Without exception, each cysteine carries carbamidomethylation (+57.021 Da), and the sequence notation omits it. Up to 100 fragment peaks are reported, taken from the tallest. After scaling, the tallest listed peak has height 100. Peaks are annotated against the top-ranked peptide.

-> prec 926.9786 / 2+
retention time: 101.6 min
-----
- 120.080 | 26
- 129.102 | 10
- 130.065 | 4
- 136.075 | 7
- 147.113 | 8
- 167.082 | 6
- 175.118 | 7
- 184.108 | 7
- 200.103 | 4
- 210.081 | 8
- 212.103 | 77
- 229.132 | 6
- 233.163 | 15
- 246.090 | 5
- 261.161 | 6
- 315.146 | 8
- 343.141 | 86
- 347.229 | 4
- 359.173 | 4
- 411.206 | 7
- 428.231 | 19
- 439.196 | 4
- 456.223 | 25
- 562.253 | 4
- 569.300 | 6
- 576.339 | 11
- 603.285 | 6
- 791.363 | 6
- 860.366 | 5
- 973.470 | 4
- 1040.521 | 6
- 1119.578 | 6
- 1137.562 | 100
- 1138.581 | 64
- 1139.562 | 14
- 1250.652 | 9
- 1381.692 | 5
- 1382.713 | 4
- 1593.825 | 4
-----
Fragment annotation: 120.080 -> F immonium | 129.102 -> y1-H2O | 147.113 -> y1 | 233.163 -> a2 | 261.161 -> b2 | 343.141 -> PNM internal | 347.229 -> y3 | 359.173 -> FPN internal | 456.223 -> PNML internal | 562.253 -> PSTFE internal | 569.300 -> y10++ | 576.339 -> y5 | 603.285 -> b5 | 1040.521 -> y9 | 1119.578 -> y10-H2O | 1137.562 -> y10 | 1250.652 -> y11 | 1381.692 -> y12
Match: LFPNMLPSTFETQSIK, 99%
Modifications: none; Elemental formula: C85H133N19O25S; Monoisotopic mass: 1851.9441 Da; Cleavages seen: 8 of 15; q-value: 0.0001; Organism: Rattus norvegicus; Neutral mass: 1851.943 Da; Stretches of unproven order: L1-F2, P3-N4, S8-E11, T12-Q13, S14-I15

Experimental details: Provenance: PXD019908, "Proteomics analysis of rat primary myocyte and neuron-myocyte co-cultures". Taxon: Rattus norvegicus. The study asks how sympathetic neurons affect cardiomyocyte network dynamics and conduction, using neonatal rat cardiomyocyte monocultures and sympathetic stellate neuron–cardiomyocyte co-cultures. Label-free proteomics compared co-cultures with myocyte monocultures. Only the co-culture runs are in this set. Protease used: trypsin. MS instrument: Q Exactive.